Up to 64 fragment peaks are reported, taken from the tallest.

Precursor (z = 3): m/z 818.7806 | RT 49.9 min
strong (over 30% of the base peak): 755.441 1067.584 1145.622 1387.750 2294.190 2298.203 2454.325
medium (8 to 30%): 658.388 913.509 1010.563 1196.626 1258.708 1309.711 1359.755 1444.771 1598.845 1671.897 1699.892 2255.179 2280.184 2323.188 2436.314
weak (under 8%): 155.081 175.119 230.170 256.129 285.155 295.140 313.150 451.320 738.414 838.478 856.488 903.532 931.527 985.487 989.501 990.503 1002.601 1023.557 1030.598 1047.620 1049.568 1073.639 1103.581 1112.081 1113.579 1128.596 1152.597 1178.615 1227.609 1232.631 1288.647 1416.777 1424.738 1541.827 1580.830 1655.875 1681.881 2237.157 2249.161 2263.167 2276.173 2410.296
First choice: [TMTpro]-SR[Methyl]GPSQVDLEGPGTPPTTLAR
Reliability: favoured
Alternatives: nothing close
Annotated peaks:
* 155.08 = GP internal
* 175.12 = y1
* 256.13 = PGT internal
* 295.14 = PSQ-H2O internal
* 313.15 = PSQ internal
* 658.39 = y6
* 738.41 = y7-NH3
* 755.44 = y7
* 838.48 = y8-H2O
* 856.49 = y8
* 903.53 = a6
* 913.51 = y9
* 931.53 = b6
* 1002.60 = a7
* 1010.56 = y10
* 1030.60 = b7
* 1049.57 = y11-H2O
* 1067.58 = y11
* 1128.60 = b8-NH3
* 1145.62 = b8
* 1178.62 = y12-H2O
* 1196.63 = y12
* 1258.71 = b9
* 1309.71 = y13
* 1359.76 = a10
* 1387.75 = b10
* 1416.78 = a11
* 1424.74 = y14
* 1444.77 = b11
* 1541.83 = b12
* 1580.83 = b13-H2O
* 1598.85 = b13
* 1671.90 = a14
* 1681.88 = b14-H2O
* 1699.89 = b14
* 2454.33 = p

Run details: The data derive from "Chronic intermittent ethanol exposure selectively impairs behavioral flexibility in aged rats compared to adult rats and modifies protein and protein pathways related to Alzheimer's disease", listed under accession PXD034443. The sample under study is from Rattus norvegicus. Experimental condition: material: hippocampus; time: young adult (8 weeks old at start); tmt mix: ethanol gavage and water gavage rats; fraction: 18. For digestion, trypsin was used. MS used: Q Exactive HF.